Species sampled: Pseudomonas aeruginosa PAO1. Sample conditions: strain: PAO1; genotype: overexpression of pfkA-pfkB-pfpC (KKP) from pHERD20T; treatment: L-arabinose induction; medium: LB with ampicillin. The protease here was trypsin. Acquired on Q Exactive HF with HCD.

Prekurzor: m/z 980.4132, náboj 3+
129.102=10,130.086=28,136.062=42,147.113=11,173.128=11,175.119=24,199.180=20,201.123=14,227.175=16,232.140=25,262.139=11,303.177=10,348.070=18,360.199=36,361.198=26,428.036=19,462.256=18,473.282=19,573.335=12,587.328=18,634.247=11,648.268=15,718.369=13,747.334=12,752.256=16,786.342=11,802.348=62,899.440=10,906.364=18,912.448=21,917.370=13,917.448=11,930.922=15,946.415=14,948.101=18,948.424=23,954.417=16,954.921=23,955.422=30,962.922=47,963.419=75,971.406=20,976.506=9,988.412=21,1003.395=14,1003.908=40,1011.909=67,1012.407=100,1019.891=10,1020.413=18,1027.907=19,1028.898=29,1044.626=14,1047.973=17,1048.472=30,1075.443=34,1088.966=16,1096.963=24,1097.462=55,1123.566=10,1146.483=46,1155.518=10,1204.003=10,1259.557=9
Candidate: ISGSGMDVGLPDGQM(+15.99)GNS(+79.97)EVGHMNLGAGR, probability 0.90
Modified residues: oxidation on M15 and phosphorylation on S18; Molecular formula: C114H188N37O46PS3; Precursor error: -7.9 ppm; Share of listed intensity explained: 46%; Backbone bonds with an ion: 13 of 28; Protein: 2,3-bisphosphoglycerate-independent phosphoglycerate mutase (gpmI, Q9HU53); Residues: 47-75; Protein's organism: Pseudomonas aeruginosa; Termini: one end was not made by the enzyme; Stretches of unproven order: I1-S2, G3-M6, G9-L10, P11-V20, G21-H22
Peak annotations: 173.128 a2+, 175.119 y1+, 201.123 b2+, 232.140 y2+, 303.177 y3+, 360.199 y4+, 473.282 y5+, 587.328 y6+, 648.268 b7+, 718.369 y7+, 747.334 b8+, 786.342 b9-H2O+, 912.448 y9+, 917.448 b10+, 962.922 y19-H3PO4++, 963.419 y19-H3PO4++ iso1, 1003.395 y19-NH3++, 1011.909 y19++, 1012.407 y19++ iso1, 1047.973 y21-H3PO4++, 1048.472 y21-H3PO4++ iso1, 1096.963 y21++, 1097.462 y21++ iso1, 1204.003 y23++